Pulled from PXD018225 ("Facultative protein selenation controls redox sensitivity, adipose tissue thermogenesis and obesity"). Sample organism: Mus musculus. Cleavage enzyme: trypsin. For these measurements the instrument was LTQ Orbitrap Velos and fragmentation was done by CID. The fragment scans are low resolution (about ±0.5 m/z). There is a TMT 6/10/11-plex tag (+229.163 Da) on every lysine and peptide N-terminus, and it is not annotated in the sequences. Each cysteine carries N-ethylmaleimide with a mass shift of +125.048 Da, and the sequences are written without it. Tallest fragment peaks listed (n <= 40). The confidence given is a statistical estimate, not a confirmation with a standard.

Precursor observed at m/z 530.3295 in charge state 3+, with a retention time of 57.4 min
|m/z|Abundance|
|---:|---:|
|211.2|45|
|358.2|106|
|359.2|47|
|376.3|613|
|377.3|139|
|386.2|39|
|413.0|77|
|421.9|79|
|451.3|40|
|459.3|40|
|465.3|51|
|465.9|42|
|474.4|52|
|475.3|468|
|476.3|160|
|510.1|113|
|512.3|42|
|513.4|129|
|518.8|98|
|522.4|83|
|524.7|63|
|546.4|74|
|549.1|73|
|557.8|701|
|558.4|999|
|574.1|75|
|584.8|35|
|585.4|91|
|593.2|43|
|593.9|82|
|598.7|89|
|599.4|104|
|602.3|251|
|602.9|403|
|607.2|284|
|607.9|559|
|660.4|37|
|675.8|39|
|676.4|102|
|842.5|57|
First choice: EIIGSLSNAVK
Certainty: 99%
Calculated monoisotopic mass: 1587.9602 Da
Intensity explained: 46%
Bond coverage: 7 of 10
Source protein: F-BAR domain only protein 2 (Fcho2, Q3UQN2)
Location: 215-225
Residues whose order the peaks leave open: E1-I3, S5-L6
Ions assigned:
  557.8 b9^2
  376.3 y1
  475.3 y2
  607.2 b10^2 or y10-H2O^2
  476.3 y2 M+1
  377.3 y1 M+1
  513.4 b8-H2O^2
  358.2 y1-H2O
  585.4 b3
  522.4 b8^2
  413.0 b6-H2O^2
  546.4 y3
  842.5 b6
  474.4 y7^2
  660.4 y4